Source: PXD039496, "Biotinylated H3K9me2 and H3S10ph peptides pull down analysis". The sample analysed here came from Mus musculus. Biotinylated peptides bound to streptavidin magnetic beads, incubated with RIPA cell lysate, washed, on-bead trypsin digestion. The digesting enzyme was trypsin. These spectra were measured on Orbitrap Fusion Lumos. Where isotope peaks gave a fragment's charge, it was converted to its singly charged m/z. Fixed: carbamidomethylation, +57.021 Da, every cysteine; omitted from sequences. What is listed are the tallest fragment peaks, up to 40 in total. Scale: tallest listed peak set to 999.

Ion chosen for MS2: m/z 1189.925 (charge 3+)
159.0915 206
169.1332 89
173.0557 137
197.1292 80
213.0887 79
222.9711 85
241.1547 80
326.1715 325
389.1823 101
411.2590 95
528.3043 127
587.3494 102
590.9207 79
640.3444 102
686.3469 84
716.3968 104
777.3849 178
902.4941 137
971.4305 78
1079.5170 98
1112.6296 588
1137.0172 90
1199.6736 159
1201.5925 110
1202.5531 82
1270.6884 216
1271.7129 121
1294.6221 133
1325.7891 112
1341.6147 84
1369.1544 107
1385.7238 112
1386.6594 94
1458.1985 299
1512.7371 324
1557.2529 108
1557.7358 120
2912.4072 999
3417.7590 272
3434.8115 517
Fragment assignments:
587.3494  y5
716.3968  y6 +E
902.4941  y8 +SV
1112.6296  y10 +PL
1199.6736  y11 +S
1270.6884  y12 +A
1385.7238  y13 +D
2912.4072  y26
528.3043  b5
1079.5170  y20-18^2+
213.0887  b2-18
326.1715  b3-18
169.1332  int(PV-28)
197.1292  int(PV)
640.3444  int(PVEWK)
159.0915  imm W
Match: ETLLAQPVEWKPSGTEQCQDASPLSVEGELLR (probable)
Mods: only the fixed ones; Formula: C154H247N41O54S; Backbone bonds with an ion: 9 of 31; From protein: Midasin (Mdn1, A2ANY6); Position in protein: 4015-4046; Precursor neutral mass: 3566.753 Da; Residues whose order the peaks leave open: E1-A5, P7-Q19, P23-L24, S25-V26, G28-R32